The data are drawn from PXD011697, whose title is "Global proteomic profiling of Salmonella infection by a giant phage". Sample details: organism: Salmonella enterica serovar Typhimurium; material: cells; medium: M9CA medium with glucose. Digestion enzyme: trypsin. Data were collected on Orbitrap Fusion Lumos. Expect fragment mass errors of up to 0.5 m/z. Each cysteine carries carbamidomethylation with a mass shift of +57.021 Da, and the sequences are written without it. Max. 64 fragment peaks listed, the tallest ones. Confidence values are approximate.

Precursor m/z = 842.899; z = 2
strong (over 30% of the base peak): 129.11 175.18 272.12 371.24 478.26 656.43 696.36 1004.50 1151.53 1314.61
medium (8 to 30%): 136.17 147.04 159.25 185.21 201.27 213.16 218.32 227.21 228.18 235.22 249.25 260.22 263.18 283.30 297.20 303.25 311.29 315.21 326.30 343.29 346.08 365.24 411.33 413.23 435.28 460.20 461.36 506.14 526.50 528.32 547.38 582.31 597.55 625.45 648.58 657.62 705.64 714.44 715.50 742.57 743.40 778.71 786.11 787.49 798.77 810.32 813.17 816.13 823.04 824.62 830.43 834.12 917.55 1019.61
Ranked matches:
1. SALVYFSSSSENTHR	99%
Mods: none
Monoisotopic mass: 1683.7853 Da
Explained intensity: 42%
Bond coverage: 11 of 14
Precursor neutral mass: 1683.783 Da
What each peak is: {"imm(Y)": 136.17, "b(2)": 159.25, "y(1)": 175.18, "b(3)": 272.12, "a(4)": 343.29, "b(4)": 371.24, "y(3)": 413.23, "y(5)": 656.43, "y(5) isotope": 657.62, "y(6)": 743.40, "y(7)": 830.43, "precursor-H2O²⁺": 834.12, "y(8)": 917.55, "y(9)": 1004.50, "y(10)": 1151.53, "y(11)": 1314.61}